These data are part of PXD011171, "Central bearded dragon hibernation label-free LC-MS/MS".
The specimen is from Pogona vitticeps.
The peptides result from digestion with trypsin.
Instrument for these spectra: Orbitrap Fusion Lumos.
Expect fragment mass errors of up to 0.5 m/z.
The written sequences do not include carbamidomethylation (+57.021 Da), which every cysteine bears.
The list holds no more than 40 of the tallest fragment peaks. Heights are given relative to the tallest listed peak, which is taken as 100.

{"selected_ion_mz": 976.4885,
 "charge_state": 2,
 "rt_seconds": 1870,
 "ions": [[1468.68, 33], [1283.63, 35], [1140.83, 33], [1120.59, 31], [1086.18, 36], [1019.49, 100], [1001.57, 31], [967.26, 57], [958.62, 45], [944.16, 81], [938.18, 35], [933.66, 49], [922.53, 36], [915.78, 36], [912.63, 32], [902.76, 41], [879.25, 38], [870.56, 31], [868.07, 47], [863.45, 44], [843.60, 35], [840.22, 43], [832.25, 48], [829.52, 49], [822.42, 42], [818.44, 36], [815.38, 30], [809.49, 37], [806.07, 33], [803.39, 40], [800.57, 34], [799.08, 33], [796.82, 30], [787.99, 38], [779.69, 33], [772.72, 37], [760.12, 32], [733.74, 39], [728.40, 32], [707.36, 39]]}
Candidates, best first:
- LIKEGKYTPPEHHCDK, 90%
Monoisotopic mass: 1950.9622 Da
Mass error: +0.1 ppm
Bonds covered: 6 of 15
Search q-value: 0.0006
Taxon: Pogona vitticeps
Measured neutral mass: 1950.962 Da
Annotation: y14^2+ = 863.45 | y7 = 922.53 | b8 = 933.66 | prec-H2O^2+ = 967.26 | y8 = 1019.49 | y9 = 1120.59 | y10 = 1283.63 | y12 = 1468.68